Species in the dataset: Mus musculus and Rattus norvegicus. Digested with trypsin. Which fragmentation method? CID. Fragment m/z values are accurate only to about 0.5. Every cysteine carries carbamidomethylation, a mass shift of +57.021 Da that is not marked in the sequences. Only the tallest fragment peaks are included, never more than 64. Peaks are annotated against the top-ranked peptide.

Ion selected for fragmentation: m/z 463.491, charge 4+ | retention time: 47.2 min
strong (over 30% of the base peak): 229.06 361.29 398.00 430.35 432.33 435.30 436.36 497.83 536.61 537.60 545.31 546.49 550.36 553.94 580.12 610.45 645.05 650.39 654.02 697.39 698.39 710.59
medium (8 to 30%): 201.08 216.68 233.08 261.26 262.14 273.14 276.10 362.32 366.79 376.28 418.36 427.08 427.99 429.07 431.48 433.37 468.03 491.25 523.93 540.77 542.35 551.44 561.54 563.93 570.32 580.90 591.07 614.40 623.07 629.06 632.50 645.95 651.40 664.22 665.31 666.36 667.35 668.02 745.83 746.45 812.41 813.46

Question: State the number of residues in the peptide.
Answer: Peptide length = 16 residues.

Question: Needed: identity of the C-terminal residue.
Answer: Residue: arginine (R).

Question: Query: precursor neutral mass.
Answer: 1849.935 Da, obtained as 4 × (m/z − 1.00728).

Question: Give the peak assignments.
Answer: y2 262.14, y3 361.29, y3 isotope 362.32, y4 432.33, y4 isotope 433.37, b11³⁺ 436.36, b13³⁺ 497.83, y5 545.31, b9²⁺ 553.94, b5 570.32, b10²⁺ 610.45, y6-H2O 614.40, y6 or y11-H2O²⁺ 632.50, b11²⁺ 654.02, b12²⁺ 710.59

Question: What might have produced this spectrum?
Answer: KNPDDFKTCISLAVSR 99%

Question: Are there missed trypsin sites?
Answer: Missed cleavages: 2; C-terminal to K1 and K7.

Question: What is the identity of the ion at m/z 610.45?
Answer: m/z 610.45 is identified as b10²⁺, representing the first 10 residues (KNPDDFKTCI), charge 2+.

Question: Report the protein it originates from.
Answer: AP-2 complex subunit alpha-1 (Ap2a1, P17426, Mus musculus), residues 217 to 232.